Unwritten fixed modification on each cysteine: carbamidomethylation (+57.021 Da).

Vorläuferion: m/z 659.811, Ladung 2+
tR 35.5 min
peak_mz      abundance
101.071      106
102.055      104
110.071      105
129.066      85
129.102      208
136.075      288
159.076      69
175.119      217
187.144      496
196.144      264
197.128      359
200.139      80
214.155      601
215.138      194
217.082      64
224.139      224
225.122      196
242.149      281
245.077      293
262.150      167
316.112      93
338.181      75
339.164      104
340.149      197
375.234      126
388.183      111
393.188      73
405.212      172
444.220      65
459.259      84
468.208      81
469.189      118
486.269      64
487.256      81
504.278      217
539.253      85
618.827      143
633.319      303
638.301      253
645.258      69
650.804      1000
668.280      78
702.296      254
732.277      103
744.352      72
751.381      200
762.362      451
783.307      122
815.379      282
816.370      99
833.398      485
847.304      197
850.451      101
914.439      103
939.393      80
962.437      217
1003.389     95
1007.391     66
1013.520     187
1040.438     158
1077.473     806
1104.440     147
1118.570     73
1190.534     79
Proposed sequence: QLDEAEEEISR (very high)
PTMs: none | Share of listed intensity explained: 55% | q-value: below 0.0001 | Order taken from the database: Q1-L2
Peak identities: 650.804 -> precursor-H2O^2, 1077.473 -> y9, 214.155 -> a2, 833.398 -> y7, 762.362 -> y6, 633.319 -> y5, 245.077 -> int(DE), 242.149 -> b2, 224.139 -> b2-H2O, 962.437 -> y8, 175.119 -> y1, 504.278 -> y4, 340.149 -> b3-NH3, 225.122 -> b2-NH3, 262.150 -> y2, 1040.438 -> b9-NH3, 375.234 -> y3, 469.189 -> b4-NH3, 101.071 -> a1, 339.164 -> b3-H2O, 102.055 -> imm E, 816.370 -> y7-NH3, 316.112 -> int(DEA), 468.208 -> b4-H2O, 744.352 -> y6-H2O, 486.269 -> y4-H2O, 217.082 -> int(DE-CO)
Probable co-eluting peptide: TLTGVDSYCM[Oxidation]R, charge 2, m/z 659.79; its peaks: 215.138 -> b2, 732.277 -> y5, 847.304 -> y6, 1003.389 -> y8, 1104.440 -> y9

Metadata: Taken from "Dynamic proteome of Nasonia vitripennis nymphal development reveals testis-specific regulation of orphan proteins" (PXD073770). The sample was sourced from Nasonia vitripennis. Digestion: trypsin. Measurements were performed with Q Exactive HF as the instrument.